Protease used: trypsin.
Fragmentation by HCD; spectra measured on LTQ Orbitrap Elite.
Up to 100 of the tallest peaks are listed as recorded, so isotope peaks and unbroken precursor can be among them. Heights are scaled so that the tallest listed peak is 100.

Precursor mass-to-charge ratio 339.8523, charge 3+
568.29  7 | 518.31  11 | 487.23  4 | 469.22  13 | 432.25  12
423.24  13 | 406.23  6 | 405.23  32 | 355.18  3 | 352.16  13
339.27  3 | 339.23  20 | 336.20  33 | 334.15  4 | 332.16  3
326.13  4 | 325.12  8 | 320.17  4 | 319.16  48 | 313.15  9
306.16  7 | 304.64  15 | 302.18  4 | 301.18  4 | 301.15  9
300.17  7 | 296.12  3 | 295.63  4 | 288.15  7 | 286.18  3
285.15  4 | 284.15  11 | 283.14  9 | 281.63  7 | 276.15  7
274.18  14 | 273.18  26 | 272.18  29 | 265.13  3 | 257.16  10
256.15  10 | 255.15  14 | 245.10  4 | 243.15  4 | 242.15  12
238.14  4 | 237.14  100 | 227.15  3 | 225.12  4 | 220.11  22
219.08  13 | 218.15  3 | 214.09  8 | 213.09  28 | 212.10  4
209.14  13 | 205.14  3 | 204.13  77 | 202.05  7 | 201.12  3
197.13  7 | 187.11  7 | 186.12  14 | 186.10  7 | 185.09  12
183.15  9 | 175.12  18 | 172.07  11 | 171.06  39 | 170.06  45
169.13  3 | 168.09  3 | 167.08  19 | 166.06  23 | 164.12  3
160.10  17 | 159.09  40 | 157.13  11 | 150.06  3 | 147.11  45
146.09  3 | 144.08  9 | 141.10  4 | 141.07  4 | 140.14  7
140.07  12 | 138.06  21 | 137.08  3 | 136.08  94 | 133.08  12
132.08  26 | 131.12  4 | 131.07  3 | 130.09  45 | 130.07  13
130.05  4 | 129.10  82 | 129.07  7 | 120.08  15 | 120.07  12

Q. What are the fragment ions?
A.
| m/z | ion |
|---|---|
| 129.10 | y1-H2O |
| 130.09 | y1-NH3 |
| 136.08 | immonium Y |
| 137.08 | immonium Y isotope |
| 147.11 | y1 |
| 186.12 | y2-H2O |
| 187.11 | y2-NH3 |
| 204.13 | y2 |
| 205.14 | y2 isotope |
| 209.14 | a2 |
| 237.14 | b2 |
| 238.14 | b2 isotope |
| 301.15 | y3-H2O |
| 319.16 | y3 |
| 320.17 | y3 isotope |
| 336.20 | b3 |
| 405.23 | b4-H2O |
| 406.23 | b4-H2O isotope |
| 423.24 | b4 |
| 432.25 | y4 |
| 487.23 | int. HVSY |
| 568.29 | b5-H2O |

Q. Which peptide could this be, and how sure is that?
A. VHVSYLDGK
Estimated confidence: 0.99
Alternative assignments: none found

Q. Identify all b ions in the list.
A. b2, b3 and b4.

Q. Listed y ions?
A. y1, y2, y3 and y4.